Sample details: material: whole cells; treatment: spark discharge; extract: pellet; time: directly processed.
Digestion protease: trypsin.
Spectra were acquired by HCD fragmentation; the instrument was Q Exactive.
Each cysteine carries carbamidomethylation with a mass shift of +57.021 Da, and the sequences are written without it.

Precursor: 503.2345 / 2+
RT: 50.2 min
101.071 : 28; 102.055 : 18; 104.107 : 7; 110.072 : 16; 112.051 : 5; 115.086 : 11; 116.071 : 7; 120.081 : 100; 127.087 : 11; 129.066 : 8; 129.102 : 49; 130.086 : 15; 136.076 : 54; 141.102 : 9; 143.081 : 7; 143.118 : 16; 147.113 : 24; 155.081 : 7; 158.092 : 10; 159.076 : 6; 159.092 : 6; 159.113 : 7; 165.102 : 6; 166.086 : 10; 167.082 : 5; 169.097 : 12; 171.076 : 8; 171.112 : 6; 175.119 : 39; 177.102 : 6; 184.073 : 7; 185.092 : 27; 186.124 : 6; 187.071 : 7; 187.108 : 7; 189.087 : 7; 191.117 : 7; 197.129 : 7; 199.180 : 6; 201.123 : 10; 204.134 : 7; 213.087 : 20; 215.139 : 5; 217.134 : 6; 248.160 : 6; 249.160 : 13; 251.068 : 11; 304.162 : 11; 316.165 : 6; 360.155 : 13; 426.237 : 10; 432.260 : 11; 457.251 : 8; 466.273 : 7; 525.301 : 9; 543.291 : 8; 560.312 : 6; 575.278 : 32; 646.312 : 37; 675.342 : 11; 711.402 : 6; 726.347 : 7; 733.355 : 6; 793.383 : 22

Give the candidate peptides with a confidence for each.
{"DPFAAAEER": "almost certain, 98%"}

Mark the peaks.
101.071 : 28 [?]; 102.055 : 18 [Imm-E]; 104.107 : 7 [?]; 110.072 : 16 [?]; 112.051 : 5 [?]; 115.086 : 11 [?]; 116.071 : 7 [?]; 120.081 : 100 [Imm-F]; 127.087 : 11 [?]; 129.066 : 8 [?]; 129.102 : 49 [?]; 130.086 : 15 [?]; 136.076 : 54 [?]; 141.102 : 9 [?]; 143.081 : 7 [?]; 143.118 : 16 [?]; 147.113 : 24 [?]; 155.081 : 7 [?]; 158.092 : 10 [y1-NH3]; 159.076 : 6 [?]; 159.092 : 6 [?]; 159.113 : 7 [?]; 165.102 : 6 [?]; 166.086 : 10 [?]; 167.082 : 5 [?]; 169.097 : 12 [?]; 171.076 : 8 [?]; 171.112 : 6 [?]; 175.119 : 39 [y1]; 177.102 : 6 [?]; 184.073 : 7 [?]; 185.092 : 27 [a2]; 186.124 : 6 [?]; 187.071 : 7 [?]; 187.108 : 7 [?]; 189.087 : 7 [?]; 191.117 : 7 [?]; 197.129 : 7 [?]; 199.180 : 6 [?]; 201.123 : 10 [?]; 204.134 : 7 [?]; 213.087 : 20 [b2]; 215.139 : 5 [?]; 217.134 : 6 [?]; 248.160 : 6 [?]; 249.160 : 13 [?]; 251.068 : 11 [?]; 304.162 : 11 [y2]; 316.165 : 6 [int(PFA)]; 360.155 : 13 [b3]; 426.237 : 10 [?]; 432.260 : 11 [?]; 457.251 : 8 [?]; 466.273 : 7 [?]; 525.301 : 9 [?]; 543.291 : 8 [?]; 560.312 : 6 [?]; 575.278 : 32 [y5]; 646.312 : 37 [y6]; 675.342 : 11 [?]; 711.402 : 6 [?]; 726.347 : 7 [?]; 733.355 : 6 [?]; 793.383 : 22 [y7]